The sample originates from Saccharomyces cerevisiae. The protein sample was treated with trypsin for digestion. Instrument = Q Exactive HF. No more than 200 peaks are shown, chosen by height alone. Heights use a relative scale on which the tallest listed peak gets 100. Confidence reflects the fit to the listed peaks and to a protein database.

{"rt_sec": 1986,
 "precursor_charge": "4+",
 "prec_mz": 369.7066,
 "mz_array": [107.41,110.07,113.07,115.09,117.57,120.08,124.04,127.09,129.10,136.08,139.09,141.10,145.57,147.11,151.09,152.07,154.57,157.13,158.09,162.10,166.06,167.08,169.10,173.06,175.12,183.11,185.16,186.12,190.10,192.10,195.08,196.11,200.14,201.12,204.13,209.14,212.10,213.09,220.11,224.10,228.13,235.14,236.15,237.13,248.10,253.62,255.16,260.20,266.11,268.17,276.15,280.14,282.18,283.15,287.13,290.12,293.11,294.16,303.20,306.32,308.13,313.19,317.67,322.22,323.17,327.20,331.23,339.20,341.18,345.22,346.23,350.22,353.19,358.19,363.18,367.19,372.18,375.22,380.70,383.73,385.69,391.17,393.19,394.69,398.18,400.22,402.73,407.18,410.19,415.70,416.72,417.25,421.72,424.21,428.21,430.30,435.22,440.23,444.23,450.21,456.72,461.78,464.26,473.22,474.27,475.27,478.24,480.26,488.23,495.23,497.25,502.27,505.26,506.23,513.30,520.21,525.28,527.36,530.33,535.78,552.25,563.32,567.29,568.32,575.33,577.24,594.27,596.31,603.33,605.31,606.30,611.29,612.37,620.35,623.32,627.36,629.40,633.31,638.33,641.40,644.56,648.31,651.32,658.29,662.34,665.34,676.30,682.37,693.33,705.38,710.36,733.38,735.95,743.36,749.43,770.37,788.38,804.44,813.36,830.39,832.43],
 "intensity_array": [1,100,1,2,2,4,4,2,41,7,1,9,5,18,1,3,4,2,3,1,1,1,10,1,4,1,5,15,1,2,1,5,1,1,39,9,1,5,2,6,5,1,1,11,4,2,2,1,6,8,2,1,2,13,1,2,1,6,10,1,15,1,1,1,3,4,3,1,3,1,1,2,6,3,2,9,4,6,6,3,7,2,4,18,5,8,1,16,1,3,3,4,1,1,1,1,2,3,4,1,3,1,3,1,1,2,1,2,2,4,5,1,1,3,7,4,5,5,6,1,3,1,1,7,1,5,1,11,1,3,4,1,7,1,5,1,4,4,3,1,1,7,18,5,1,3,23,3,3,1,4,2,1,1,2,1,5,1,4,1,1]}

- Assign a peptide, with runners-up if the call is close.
  - NARPDGVHVINVGK, probability 0.99

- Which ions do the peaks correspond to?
  imm. H 110.07, y1-H2O 129.10, y1 147.11, a2 158.09, y2-H2O 186.12, y2 204.13, internal GVH 294.16, y3 303.20, internal VIN 327.20, internal HVI 350.22, y7-NH3²⁺ 375.22, y7²⁺ 383.73, y4-NH3 400.22, b8-NH3²⁺ 415.70, y4 417.25, b8²⁺ 424.21, internal ARPD 440.23, y9²⁺ 461.78, internal HVIN 464.26, internal PDGVH 506.23, y5-NH3 513.30, y5 530.33, b6-NH3 594.27, b6 611.29, y6-NH3 612.37, y6 629.40, a7 682.37, b7-NH3 693.33, b7 710.36, y7-NH3 749.43, b8-NH3 830.39